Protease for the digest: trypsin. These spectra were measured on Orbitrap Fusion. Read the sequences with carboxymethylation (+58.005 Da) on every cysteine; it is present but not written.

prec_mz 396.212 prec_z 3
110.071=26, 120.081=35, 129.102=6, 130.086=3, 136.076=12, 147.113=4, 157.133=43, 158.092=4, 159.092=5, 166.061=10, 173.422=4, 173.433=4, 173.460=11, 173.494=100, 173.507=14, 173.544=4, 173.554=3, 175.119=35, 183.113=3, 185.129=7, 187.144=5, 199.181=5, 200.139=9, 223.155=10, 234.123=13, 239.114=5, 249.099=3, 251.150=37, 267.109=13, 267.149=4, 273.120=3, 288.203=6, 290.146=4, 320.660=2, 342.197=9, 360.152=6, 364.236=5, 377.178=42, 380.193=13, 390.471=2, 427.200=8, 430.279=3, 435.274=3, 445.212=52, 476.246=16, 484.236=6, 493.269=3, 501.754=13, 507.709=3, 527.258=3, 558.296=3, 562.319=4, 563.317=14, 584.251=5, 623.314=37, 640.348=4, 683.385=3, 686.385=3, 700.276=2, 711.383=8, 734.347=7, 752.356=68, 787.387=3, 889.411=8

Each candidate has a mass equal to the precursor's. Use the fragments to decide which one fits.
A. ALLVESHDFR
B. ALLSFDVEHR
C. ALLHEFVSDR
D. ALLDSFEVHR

C

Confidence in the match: firm, 99%
Peaks accounted for:
ion	m/z
immonium H	110.071
immonium F	120.081
a2	157.133
y1-NH3	158.092
y1	175.119
b2	185.129
int(LH-CO)	223.155
int(HE-CO)	239.114
int(HE-H2O)	249.099
int(LH)	251.150
int(HE)	267.109
y2-NH3	273.120
y2	290.146
y3-NH3	360.152
int(LLH)	364.236
y3	377.178
int(LHE)	380.193
b4	435.274
y7 2+	445.212
y4	476.246
y8 2+	501.754
int(LHEF)	527.258
y9 2+	558.296
y5	623.314
a6	683.385
b6	711.383
y6-H2O	734.347
y6	752.356
y7	889.411